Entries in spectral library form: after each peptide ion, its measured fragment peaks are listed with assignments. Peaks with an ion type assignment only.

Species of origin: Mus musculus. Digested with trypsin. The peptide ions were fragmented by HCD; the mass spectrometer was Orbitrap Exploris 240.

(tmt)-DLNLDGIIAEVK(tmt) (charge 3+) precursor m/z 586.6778
[230.167 298] (cleaved tag)
[345.191 105] (b1)
[376.270 665] (y1)
[458.274 84] (b2)
[475.336 357] (y2)
[572.314 379] (b3)
[604.375 243] (y3)
[657.402 93] (y4-H2O)
[675.412 478] (y4)
[685.398 119] (b4)
[788.495 126] (y5)
[800.421 380] (b5)
[857.440 1000] (b6)
[942.529 210] (a7)
[970.521 269] (b7)
Conf.: almost certain, 99%

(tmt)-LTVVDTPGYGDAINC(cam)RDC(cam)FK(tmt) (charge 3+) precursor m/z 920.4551
[136.074 124] (immonium Y)
[155.079 77] (PG internal)
[173.126 68] (TV-CO internal)
[201.120 100] (TV internal)
[230.166 1000] (cleaved tag)
[315.254 244] (a1)
[343.248 311] (b1)
[376.270 170] (y1)
[416.300 53] (a2)
[426.286 73] (b2-H2O)
[444.295 478] (b2)
[490.185 109] (PGYGD internal)
[515.367 124] (a3)
[523.336 64] (y2)
[525.351 103] (b3-H2O)
[543.362 404] (b3)
[642.429 288] (b4)
[683.363 200] (y3)
[706.840 328] (y9^2)
[707.341 486] (y9^2 M+1)
[757.452 753] (b5)
[798.389 130] (y4)
[830.507 53] (a6)
[858.500 291] (b6)
[951.428 100] (y14^2)
[993.447 64] (y15-NH3^2)
[1001.953 131] (y15^2)
[1012.573 77] (b8)
[1097.488 61] (y6-NH3)
[1211.528 94] (y7-NH3)
[1347.679 82] (b11)
[1412.680 64] (y9)
[1413.682 98] (y9 M+1)
[1901.848 90] (y14)
[1902.851 131] (y14 M+1)
Conf.: almost certain, 99%

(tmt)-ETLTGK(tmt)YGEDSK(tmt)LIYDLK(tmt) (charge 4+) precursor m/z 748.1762
[136.074 87] (immonium Y)
[230.166 1000] (cleaved tag)
[359.207 166] (b1)
[376.270 283] (y1)
[460.254 169] (b2)
[489.352 637] (y2)
[544.832 122] (b6^2)
[573.336 130] (b3)
[604.377 219] (y3)
[666.368 124] (b12^3)
[674.382 125] (b4)
[704.060 253] (b13^3)
[719.443 410] (y8^2)
[741.753 182] (b14^3)
[743.926 107] (parent-NH3^4)
[744.174 93] (parent-NH3^4 M+1)
[767.436 529] (y4)
[776.905 415] (b10^2)
[776.958 89] (y9^2)
[834.448 298] (b16^3)
[880.519 242] (y5)
[993.601 145] (y6)
Conf.: almost certain, 99%

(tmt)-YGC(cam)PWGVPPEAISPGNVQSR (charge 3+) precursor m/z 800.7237
[167.115 49] (PP-CO internal)
[175.116 95] (y1)
[195.110 116] (PP internal)
[199.104 71] (PE-CO internal)
[227.099 225] (PE internal)
[230.166 292] (cleaved tag)
[269.119 71] (PGN internal)
[298.135 319] (PEA internal)
[324.150 148] (PPE internal)
[341.155 50] (PWG internal)
[379.196 62] (y7^2)
[393.227 75] (b1)
[395.186 241] (PPEA internal)
[411.217 56] (PEAI internal)
[508.269 105] (PPEAI internal)
[582.281 256] (a3)
[610.276 747] (b3)
[627.817 117] (y12^2)
[660.333 116] (y6)
[676.341 302] (y13^2)
[740.354 64] (y7-NH3)
[757.381 685] (y7)
[844.412 765] (y8)
[865.406 270] (a5)
[893.402 131] (b5)
[922.426 111] (a6)
[950.422 1000] (b6)
[957.492 246] (y9)
[1021.497 305] (a7)
[1028.527 272] (y10)
[1049.487 375] (b7)
[1157.570 203] (y11)
[1254.624 369] (y12)
[1351.670 319] (y13)
Conf.: almost certain, 99%

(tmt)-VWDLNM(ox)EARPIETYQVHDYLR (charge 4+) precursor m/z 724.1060
[110.070 879] (immonium H)
[136.074 1000] (immonium Y)
[159.089 116] (immonium W)
[175.116 362] (y1)
[230.167 311] (cleaved tag)
[237.131 69] (VH internal)
[253.089 175] (HD internal)
[301.239 166] (a1)
[329.234 250] (b1)
[352.174 355] (y5^2)
[416.150 75] (HDY internal)
[451.259 586] (y3)
[515.311 76] (b2)
[566.284 610] (y4)
[630.335 707] (b3)
[686.313 76] (y5-NH3)
[703.340 879] (y5)
[743.417 185] (b4)
[802.406 380] (y6)
[850.423 104] (b12^2)
[850.925 169] (b12^2 M+1)
[857.457 143] (b5)
[892.443 97] (b13-NH3^2)
[900.948 80] (b13^2)
[913.437 115] (y7-NH3)
[930.461 157] (y7)
Conf.: almost certain, 99%